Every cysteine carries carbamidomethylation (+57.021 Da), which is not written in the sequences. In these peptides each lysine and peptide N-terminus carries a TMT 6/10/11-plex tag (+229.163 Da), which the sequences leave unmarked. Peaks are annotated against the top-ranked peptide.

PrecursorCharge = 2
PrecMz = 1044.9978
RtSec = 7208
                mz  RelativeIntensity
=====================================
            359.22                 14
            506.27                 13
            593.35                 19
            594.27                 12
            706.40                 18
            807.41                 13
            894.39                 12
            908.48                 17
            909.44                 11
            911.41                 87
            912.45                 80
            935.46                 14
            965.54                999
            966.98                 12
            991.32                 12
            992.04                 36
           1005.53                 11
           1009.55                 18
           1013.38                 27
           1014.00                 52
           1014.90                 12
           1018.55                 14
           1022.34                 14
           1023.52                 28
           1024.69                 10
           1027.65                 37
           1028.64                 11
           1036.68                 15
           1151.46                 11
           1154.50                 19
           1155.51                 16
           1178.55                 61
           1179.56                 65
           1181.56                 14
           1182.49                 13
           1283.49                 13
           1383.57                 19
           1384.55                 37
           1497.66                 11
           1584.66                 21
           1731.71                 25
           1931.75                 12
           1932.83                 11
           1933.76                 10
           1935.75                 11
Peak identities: 911.41: y8; 359.22: b1 +E; 506.27: b2 +F; 593.35: b3 +S; 706.40: b4 +L; 807.41: b5 +T; 935.46: b6 +Q; 1178.55: b8 +NE; 1023.52: y9-NH3; 1024.69: y9-NH3 isotope
Putative IDs: {"EFSLTQNEPGSSNMYR": "90%"}
Formula: C86[13C]4H138N23[15N]O31S | Calculated monoisotopic mass: 2087.9785 Da | Error: +1.2 ppm | Backbone bonds with an ion: 7 of 15 | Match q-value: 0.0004 | Neutral mass: 2087.981 Da | Order not fixed by the main ion series: N7-E8, P9-R16

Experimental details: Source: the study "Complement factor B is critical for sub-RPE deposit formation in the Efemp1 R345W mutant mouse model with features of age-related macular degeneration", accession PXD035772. This one is from Mus musculus. Proteolysis was carried out with trypsin. Acquisition: CID on Orbitrap Fusion Lumos. Expect fragment mass errors of up to 0.5 m/z.